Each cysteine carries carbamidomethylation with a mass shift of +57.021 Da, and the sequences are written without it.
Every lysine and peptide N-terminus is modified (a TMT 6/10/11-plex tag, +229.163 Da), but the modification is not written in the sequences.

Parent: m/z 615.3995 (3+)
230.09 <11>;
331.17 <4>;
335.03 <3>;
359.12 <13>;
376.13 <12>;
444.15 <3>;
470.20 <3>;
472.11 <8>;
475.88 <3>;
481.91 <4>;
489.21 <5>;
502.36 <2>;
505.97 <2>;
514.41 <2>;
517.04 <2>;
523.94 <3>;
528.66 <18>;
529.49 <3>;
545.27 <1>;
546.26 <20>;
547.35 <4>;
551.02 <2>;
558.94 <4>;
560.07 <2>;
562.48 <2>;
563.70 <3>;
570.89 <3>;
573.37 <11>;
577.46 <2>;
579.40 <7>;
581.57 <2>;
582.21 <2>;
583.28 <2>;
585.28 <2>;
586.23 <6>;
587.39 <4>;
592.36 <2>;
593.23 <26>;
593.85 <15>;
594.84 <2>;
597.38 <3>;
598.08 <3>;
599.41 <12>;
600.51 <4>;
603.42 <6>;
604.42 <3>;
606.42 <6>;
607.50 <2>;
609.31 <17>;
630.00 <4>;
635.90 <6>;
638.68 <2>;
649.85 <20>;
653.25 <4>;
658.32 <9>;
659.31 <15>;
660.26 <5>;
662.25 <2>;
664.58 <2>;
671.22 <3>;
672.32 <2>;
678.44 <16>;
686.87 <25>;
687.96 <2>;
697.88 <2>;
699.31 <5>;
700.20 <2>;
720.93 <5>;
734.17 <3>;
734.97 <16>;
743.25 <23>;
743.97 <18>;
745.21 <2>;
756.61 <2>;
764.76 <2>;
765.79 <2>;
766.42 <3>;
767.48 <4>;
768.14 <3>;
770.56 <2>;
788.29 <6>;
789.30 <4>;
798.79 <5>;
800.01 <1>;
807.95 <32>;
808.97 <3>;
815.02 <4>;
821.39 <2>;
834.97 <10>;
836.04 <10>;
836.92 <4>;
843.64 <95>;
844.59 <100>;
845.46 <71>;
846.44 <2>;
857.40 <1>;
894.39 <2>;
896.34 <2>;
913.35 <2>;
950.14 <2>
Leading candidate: EIGGIKELGIK (0.99)
Modifications: only the fixed ones; Calculated mass: 1843.1751 Da; Precursor mass error: +0.8 ppm; Explained intensity: 33%; Backbone bonds with an ion: 10 of 10; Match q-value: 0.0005; Precursor neutral mass: 1843.177 Da; Residues whose order the peaks leave open: none
Annotation: {"y(1) +K": 376.13, "y(2) +I": 489.21, "y(3) +G": 546.26, "y(4) +L": 659.31, "y(5) +E": 788.29, "y(6)^2 +K": 573.37, "y(7)^2 +I": 630.00, "y(8)^2 +G": 658.32, "y(9)^2 +G": 686.87, "y(10)^2 +I": 743.25, "b(1) +E": 359.12, "b(2) +I": 472.11, "b(4) +GG": 586.23, "b(5) +I": 699.31, "b(6)^2 +K": 528.66, "b(7)^2 +E": 593.23, "b(9)^2 +LG": 678.44, "b(10)^2 +I": 734.97, "a(1)": 331.17, "a(2)": 444.15, "prec-H2O^3": 609.31, "y(3) iso1": 547.35, "y(4) iso1": 660.26, "b(5) iso1": 700.20, "y(5) iso1": 789.30}

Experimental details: The analysed material came from Homo sapiens. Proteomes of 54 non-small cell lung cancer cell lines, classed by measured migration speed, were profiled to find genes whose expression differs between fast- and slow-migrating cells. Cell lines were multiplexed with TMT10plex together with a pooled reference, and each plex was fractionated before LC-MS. Conditions of this sample: material: cultured cells (cell lysate); medium: RPMI with 10% FBS. Digestion protease: trypsin. Note that the data were acquired on Orbitrap Fusion Lumos with CID fragmentation. Fragment masses are of low resolution, good to about 0.5 m/z.